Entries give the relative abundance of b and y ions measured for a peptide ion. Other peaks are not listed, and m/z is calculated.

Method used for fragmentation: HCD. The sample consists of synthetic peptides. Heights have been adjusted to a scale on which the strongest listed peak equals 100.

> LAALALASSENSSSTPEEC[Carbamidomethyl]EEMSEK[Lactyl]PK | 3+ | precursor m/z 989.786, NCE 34
MZ:147.113 | ab:45 | id:y1
MZ:185.128 | ab:50 | id:b2
MZ:244.166 | ab:100 | id:y2
MZ:256.166 | ab:74 | id:b3
MZ:440.287 | ab:77 | id:b5
MZ:660.356 | ab:54 | id:y5

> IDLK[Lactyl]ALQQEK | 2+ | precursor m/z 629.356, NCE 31
MZ:147.113 | ab:33 | id:y1
MZ:229.118 | ab:48 | id:b2
MZ:276.155 | ab:14 | id:y2
MZ:323.182 | ab:4 | id:y5^2
MZ:342.202 | ab:14 | id:b3
MZ:404.214 | ab:33 | id:y3
MZ:458.759 | ab:11 | id:y7^2
MZ:515.301 | ab:21 | id:y8^2
MZ:532.273 | ab:17 | id:y4
MZ:542.318 | ab:9 | id:b4
MZ:613.356 | ab:16 | id:b5
MZ:645.357 | ab:37 | id:y5
MZ:716.394 | ab:100 | id:y6
MZ:726.440 | ab:1 | id:b6
MZ:916.510 | ab:66 | id:y7
MZ:1029.594 | ab:24 | id:y8
MZ:1144.621 | ab:25 | id:y9

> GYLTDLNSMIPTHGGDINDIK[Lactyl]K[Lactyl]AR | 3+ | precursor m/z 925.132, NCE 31
MZ:175.119 | ab:54 | id:y1
MZ:221.092 | ab:72 | id:b2
MZ:246.156 | ab:19 | id:y2
MZ:334.176 | ab:39 | id:b3
MZ:435.224 | ab:21 | id:b4
MZ:446.272 | ab:21 | id:y3
MZ:494.775 | ab:3 | id:y7^2
MZ:550.251 | ab:19 | id:b5
MZ:637.341 | ab:4 | id:y10^2
MZ:646.388 | ab:21 | id:y4
MZ:663.335 | ab:13 | id:b6
MZ:734.381 | ab:59 | id:y12^2
MZ:759.472 | ab:22 | id:y5
MZ:833.431 | ab:100 | id:y14^2
MZ:889.973 | ab:26 | id:y15^2
MZ:950.449 | ab:3 | id:b18^2
MZ:955.494 | ab:8 | id:y16^2
MZ:988.542 | ab:3 | id:y7
MZ:999.010 | ab:7 | id:y17^2
MZ:1056.031 | ab:12 | id:y18^2
MZ:1101.626 | ab:6 | id:y8
MZ:1108.534 | ab:1 | id:b10
MZ:1112.573 | ab:14 | id:y19^2
MZ:1164.562 | ab:6 | id:b21^2
MZ:1170.087 | ab:6 | id:y20^2
MZ:1216.653 | ab:2 | id:y9
MZ:1220.610 | ab:36 | id:y21^2
MZ:1273.675 | ab:3 | id:y10
MZ:1277.152 | ab:5 | id:y22^2
MZ:1300.139 | ab:5 | id:b23^2
MZ:1330.696 | ab:40 | id:y11
MZ:1467.755 | ab:4 | id:y12
MZ:1568.803 | ab:1 | id:y13
MZ:1665.855 | ab:39 | id:y14
MZ:1778.940 | ab:2 | id:y15

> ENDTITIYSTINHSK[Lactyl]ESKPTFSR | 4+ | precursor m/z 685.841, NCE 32
MZ:175.119 | ab:24 | id:y1
MZ:244.093 | ab:12 | id:b2
MZ:262.151 | ab:19 | id:y2
MZ:304.164 | ab:8 | id:y5^2
MZ:359.120 | ab:8 | id:b3
MZ:409.219 | ab:2 | id:y3
MZ:411.727 | ab:5 | id:y7^2
MZ:460.167 | ab:8 | id:b4
MZ:497.251 | ab:18 | id:y12^3
MZ:510.267 | ab:6 | id:y4
MZ:568.629 | ab:8 | id:y14^3
MZ:576.306 | ab:2 | id:y9^2
MZ:597.639 | ab:18 | id:y15^3
MZ:607.320 | ab:41 | id:y5
MZ:619.822 | ab:8 | id:y10^2
MZ:651.994 | ab:59 | id:y16^3
MZ:669.316 | ab:3 | id:b17^3
MZ:688.352 | ab:14 | id:y11^2
MZ:689.688 | ab:6 | id:y17^3
MZ:723.371 | ab:5 | id:y18^3
MZ:745.373 | ab:37 | id:y12^2
MZ:761.066 | ab:3 | id:y19^3
MZ:795.376 | ab:4 | id:b14^2
MZ:801.915 | ab:13 | id:y13^2
MZ:822.447 | ab:14 | id:y7
MZ:852.439 | ab:14 | id:y14^2
MZ:895.434 | ab:1 | id:b15^2
MZ:895.955 | ab:54 | id:y15^2
MZ:950.447 | ab:1 | id:b8
MZ:951.489 | ab:17 | id:y8
MZ:977.487 | ab:100 | id:y16^2
MZ:1034.029 | ab:19 | id:y17^2
MZ:1067.519 | ab:1 | id:b18^2
MZ:1084.553 | ab:23 | id:y18^2
MZ:1151.605 | ab:4 | id:y9
MZ:1166.569 | ab:5 | id:b20^2
MZ:1238.638 | ab:8 | id:y10
MZ:1283.619 | ab:1 | id:b22^2
MZ:1375.696 | ab:3 | id:y11

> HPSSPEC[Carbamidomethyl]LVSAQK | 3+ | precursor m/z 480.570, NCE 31
MZ:147.113 | ab:35 | id:y1
MZ:205.095 | ab:4 | id:b4^2
MZ:235.119 | ab:36 | id:b2
MZ:253.622 | ab:15 | id:b5^2
MZ:266.658 | ab:4 | id:y5^2
MZ:275.171 | ab:20 | id:y2
MZ:318.143 | ab:17 | id:b6^2
MZ:322.151 | ab:6 | id:b3
MZ:323.200 | ab:10 | id:y6^2
MZ:346.208 | ab:19 | id:y3
MZ:398.158 | ab:16 | id:b7^2
MZ:403.215 | ab:5 | id:y7^2
MZ:409.183 | ab:52 | id:b4
MZ:433.241 | ab:81 | id:y4
MZ:454.700 | ab:2 | id:b8^2
MZ:504.234 | ab:4 | id:b9^2
MZ:506.236 | ab:2 | id:b5
MZ:516.263 | ab:2 | id:y9^2
MZ:532.309 | ab:100 | id:y5
MZ:583.269 | ab:1 | id:b11^2
MZ:635.278 | ab:38 | id:b6
MZ:645.393 | ab:42 | id:y6
MZ:795.309 | ab:30 | id:b7
MZ:805.424 | ab:20 | id:y7
MZ:908.393 | ab:13 | id:b8
MZ:934.466 | ab:1 | id:y8
MZ:1205.583 | ab:2 | id:y11

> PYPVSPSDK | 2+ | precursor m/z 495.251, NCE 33
MZ:147.113 | ab:7 | id:y1
MZ:261.123 | ab:21 | id:b2
MZ:262.140 | ab:5 | id:y2
MZ:349.172 | ab:5 | id:y3
MZ:358.176 | ab:1 | id:b3
MZ:365.193 | ab:27 | id:y7^2
MZ:446.225 | ab:49 | id:y4
MZ:446.724 | ab:3 | id:y8^2
MZ:533.257 | ab:45 | id:y5
MZ:632.325 | ab:16 | id:y6
MZ:729.378 | ab:100 | id:y7
MZ:892.441 | ab:8 | id:y8

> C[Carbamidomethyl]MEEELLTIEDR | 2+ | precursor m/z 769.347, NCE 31
MZ:175.119 | ab:100 | id:y1
MZ:290.146 | ab:40 | id:y2
MZ:292.078 | ab:47 | id:b2
MZ:419.188 | ab:29 | id:y3
MZ:421.121 | ab:41 | id:b3
MZ:532.273 | ab:42 | id:y4
MZ:550.164 | ab:10 | id:b4
MZ:633.320 | ab:82 | id:y5
MZ:679.206 | ab:12 | id:b5
MZ:746.404 | ab:73 | id:y6
MZ:792.290 | ab:10 | id:b6
MZ:859.488 | ab:44 | id:y7
MZ:905.374 | ab:3 | id:b7
MZ:988.531 | ab:55 | id:y8
MZ:1117.573 | ab:57 | id:y9
MZ:1119.506 | ab:4 | id:b9
MZ:1246.616 | ab:92 | id:y10
MZ:1377.657 | ab:3 | id:y11